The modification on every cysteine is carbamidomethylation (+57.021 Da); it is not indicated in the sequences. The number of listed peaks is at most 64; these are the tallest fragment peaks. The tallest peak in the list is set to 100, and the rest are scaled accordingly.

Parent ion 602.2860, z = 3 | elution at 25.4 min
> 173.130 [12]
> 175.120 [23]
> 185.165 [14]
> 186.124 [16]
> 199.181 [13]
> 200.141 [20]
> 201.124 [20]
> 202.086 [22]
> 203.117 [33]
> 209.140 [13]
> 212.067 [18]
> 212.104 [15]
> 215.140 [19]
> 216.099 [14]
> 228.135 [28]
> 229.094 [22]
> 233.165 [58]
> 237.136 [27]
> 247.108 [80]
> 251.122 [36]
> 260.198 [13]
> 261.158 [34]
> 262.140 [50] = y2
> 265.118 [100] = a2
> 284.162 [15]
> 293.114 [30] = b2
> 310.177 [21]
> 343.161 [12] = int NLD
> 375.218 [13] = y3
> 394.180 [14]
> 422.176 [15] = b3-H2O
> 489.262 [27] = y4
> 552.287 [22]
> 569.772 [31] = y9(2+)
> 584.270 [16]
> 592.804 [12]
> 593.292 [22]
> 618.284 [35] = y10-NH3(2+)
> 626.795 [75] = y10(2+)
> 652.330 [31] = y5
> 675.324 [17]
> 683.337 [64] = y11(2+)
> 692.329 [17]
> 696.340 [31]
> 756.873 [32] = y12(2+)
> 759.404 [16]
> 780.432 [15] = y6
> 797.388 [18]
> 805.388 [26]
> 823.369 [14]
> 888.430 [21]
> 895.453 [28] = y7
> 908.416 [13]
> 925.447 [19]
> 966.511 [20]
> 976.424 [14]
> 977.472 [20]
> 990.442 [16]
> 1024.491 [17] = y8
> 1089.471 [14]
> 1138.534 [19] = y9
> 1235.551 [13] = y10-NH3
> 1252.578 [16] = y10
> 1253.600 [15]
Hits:
* EYFLNNEDKYNLDK | confident
Molecular formula: C81H117N19O28 | Calculated mass: 1803.8315 Da | Precursor neutral mass: 1803.836 Da | Residues whose order the peaks leave open: E1-Y2, D13-K14

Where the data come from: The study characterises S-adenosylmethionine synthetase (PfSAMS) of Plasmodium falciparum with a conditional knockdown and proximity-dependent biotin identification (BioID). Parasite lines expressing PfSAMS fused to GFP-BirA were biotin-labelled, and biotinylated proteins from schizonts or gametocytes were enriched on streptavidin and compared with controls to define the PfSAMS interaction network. Proteolytic enzyme: trypsin. These are HCD spectra.